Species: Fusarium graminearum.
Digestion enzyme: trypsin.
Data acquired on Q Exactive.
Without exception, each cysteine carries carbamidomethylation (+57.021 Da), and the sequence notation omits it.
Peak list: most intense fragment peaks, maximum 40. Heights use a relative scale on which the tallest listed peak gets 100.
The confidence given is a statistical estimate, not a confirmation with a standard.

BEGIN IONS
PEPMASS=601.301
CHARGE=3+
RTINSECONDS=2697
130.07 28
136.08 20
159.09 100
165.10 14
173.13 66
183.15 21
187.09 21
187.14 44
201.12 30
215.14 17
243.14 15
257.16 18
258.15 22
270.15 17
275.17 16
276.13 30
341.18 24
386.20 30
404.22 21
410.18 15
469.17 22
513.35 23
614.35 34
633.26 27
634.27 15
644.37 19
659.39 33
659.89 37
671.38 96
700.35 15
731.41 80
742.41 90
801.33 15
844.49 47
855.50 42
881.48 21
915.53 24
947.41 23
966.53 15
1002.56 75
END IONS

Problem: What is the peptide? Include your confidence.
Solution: FQGGEGGWQLAGPIEQK
How sure: 99%

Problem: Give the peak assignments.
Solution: imm(W) = 159.09 | int(IE-CO) = 215.14 | int(IE) = 243.14 | y2-H2O = 257.16 | y2-NH3 = 258.15 | y2 = 275.17 | b2 = 276.13 | y3-H2O = 386.20 | y3 = 404.22 | y5 = 614.35 | b7 = 633.26 | y6 = 671.38 | y7 = 742.41 | b8-H2O = 801.33 | y8 = 855.50 | b9 = 947.41 | y9-NH3 = 966.53

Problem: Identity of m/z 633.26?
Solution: The peak at m/z 633.26 is the ion b7, which here means the first 7 residues (FQGGEGG), charge 1+.

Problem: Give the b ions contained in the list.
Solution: b2, b7 and b9.

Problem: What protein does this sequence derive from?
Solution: Actin-related protein 2/3 complex subunit (FUG_LOCUS145435, A0A2H3FIP8, Gibberella zeae), residues 277 to 293.

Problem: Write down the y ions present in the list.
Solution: y2, y3, y5, y6, y7 and y8.